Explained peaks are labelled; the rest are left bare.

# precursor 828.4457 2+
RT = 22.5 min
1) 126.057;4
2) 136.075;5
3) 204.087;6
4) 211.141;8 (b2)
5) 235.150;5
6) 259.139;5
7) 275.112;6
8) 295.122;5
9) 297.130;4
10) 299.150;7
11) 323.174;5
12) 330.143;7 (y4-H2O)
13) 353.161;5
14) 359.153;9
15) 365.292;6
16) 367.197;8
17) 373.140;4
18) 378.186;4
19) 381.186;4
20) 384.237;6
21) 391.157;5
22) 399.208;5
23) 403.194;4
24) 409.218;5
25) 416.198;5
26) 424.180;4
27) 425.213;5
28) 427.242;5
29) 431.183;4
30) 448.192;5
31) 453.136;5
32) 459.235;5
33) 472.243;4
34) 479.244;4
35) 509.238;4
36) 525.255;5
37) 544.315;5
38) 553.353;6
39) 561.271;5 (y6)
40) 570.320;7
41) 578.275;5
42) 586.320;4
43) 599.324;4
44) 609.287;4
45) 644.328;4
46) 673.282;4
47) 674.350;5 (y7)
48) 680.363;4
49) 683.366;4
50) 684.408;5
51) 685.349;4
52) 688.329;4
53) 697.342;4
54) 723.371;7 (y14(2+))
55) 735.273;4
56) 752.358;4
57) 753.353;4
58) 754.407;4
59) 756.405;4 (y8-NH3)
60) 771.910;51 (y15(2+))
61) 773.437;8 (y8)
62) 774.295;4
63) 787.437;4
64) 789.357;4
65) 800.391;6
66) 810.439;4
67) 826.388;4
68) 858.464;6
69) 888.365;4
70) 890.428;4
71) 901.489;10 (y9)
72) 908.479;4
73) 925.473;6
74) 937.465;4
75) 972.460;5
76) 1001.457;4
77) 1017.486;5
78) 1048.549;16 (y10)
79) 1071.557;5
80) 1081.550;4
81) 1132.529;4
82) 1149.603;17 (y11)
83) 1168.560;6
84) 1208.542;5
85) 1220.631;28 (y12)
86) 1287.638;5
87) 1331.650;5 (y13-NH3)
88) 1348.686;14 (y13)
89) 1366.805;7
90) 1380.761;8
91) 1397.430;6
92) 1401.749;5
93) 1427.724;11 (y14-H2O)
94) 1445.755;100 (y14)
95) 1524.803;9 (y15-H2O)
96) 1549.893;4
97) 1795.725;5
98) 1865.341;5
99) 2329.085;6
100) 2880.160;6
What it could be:
- LPPQATFQVLRGNGAS, 99%
Molecular formula: C73H118N22O22
Calculated monoisotopic mass: 1654.8791 Da
Backbone bonds with an ion: 10 of 15
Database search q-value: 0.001
Protein match: Sushi domain-containing protein 3 (SUSD3, Q96L08)
Position in protein: 37-52
Precursor neutral mass: 1654.877 Da
Stretches of unproven order: R11-S16

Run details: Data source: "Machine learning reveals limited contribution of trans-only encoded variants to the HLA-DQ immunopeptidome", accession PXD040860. Derived from Homo sapiens. Recorded for this sample: run type: fraction series; strain: IHW09052; material: HLA-homozygous B lymphoblastoid cells; medium: RPMI with 15% fetal bovine serum and sodium pyruvate; extract: HLA-DQ-bound peptides (SPVL3 antibody affinity eluate); fraction: RP-HPLC fraction 21. These peptides were analyzed without prior protease digestion. The measurements were made on TripleTOF 5600.